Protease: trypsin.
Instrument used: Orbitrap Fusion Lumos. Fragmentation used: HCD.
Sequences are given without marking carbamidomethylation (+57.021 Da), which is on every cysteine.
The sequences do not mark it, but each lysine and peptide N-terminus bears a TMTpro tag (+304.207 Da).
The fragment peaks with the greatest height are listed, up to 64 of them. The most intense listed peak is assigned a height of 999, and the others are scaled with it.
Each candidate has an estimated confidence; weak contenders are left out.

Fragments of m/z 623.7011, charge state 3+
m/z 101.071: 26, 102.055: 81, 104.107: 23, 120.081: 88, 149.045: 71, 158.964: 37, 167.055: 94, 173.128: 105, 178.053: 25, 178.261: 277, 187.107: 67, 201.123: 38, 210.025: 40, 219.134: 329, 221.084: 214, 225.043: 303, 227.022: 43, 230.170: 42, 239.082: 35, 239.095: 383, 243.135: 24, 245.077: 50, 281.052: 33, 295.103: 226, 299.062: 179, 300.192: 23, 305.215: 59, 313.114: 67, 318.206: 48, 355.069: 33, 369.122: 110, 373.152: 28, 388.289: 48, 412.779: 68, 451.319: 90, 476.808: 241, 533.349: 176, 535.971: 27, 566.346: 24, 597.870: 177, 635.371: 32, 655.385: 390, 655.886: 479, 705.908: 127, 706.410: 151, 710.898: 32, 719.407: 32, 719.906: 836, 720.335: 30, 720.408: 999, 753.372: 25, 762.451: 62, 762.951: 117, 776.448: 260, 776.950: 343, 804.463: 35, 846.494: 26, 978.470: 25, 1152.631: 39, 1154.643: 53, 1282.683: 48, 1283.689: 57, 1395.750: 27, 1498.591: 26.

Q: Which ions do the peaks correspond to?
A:
101.07 imm. Q
102.06 imm. E
201.12 y2-H2O
219.13 y2
300.19 y3-H2O
305.22 tag ion
318.21 y3
412.78 b2^2+
476.81 b3^2+
533.35 b4^2+
597.87 b5^2+
655.39 b6^2+
655.89 b6^2+ iso1
710.90 b7-H2O^2+
719.91 b7^2+
720.41 b7^2+ iso1
776.45 b8^2+
776.95 b8^2+ iso1

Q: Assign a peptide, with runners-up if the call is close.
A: SKQLEDELVSL, probability 99%